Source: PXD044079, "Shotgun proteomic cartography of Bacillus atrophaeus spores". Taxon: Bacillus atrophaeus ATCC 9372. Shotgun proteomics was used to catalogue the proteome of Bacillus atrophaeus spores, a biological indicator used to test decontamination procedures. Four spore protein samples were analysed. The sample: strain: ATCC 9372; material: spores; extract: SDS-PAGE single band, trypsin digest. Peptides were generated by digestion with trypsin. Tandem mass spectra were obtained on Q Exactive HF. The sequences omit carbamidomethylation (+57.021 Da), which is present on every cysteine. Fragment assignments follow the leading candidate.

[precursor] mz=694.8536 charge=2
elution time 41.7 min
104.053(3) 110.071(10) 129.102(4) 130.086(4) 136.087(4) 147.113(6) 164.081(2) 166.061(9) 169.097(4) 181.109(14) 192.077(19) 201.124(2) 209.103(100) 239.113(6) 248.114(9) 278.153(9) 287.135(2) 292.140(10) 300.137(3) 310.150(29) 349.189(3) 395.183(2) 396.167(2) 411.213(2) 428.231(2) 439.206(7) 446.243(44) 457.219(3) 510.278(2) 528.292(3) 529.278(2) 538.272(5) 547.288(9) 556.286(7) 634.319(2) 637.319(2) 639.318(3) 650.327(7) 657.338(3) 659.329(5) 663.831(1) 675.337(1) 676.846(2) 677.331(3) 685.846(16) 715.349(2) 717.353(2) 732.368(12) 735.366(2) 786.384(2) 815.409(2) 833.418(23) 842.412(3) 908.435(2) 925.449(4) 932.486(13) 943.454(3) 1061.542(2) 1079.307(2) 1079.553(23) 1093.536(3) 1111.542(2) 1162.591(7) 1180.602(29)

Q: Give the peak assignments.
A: imm(M) (104.05), imm(H) (110.07), y1-H2O (129.10), y1-NH3 (130.09), y1 (147.11), int. PA (169.10), a2 (181.11), int. VT (201.12), b2 (209.10), int. HT (239.11), y2 (278.15), int. TGQ (287.14), b3-H2O (292.14), int. PAM (300.14), b3 (310.15), y3 (349.19), y4-H2O (428.23), b4-H2O (439.21), y4 (446.24), b4 (457.22), a5 (528.29), y5-H2O (529.28), b5-H2O (538.27), y5 (547.29), b5 (556.29), b6-H2O (639.32), y12-H2O 2+ (650.33), b6 (657.34), y12 2+ (659.33), precursor-H2O 2+ (685.85), y7-NH3 (715.35), y7 (732.37), y8-H2O (815.41), y8 (833.42), b8 (842.41), b9-H2O (925.45), y9 (932.49), b9 (943.45), y10-H2O (1061.54), y10 (1079.55), b11-H2O (1093.54), b11 (1111.54), y11-H2O (1162.59), y11 (1180.60)

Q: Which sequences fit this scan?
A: AHTFVTGQTPAMK
Probability correct: 0.99

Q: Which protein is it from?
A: Dehydrogenase (BATR1942_18190, A0ABM5M369), residues 337 to 349.

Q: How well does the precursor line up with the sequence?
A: Computed m/z 694.8532, giving +0.6 ppm error.

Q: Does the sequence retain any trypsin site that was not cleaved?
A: Count: 0.

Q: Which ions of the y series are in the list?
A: y1, y2, y3, y4, y5, y7, y8, y9, y10, y11 and y12.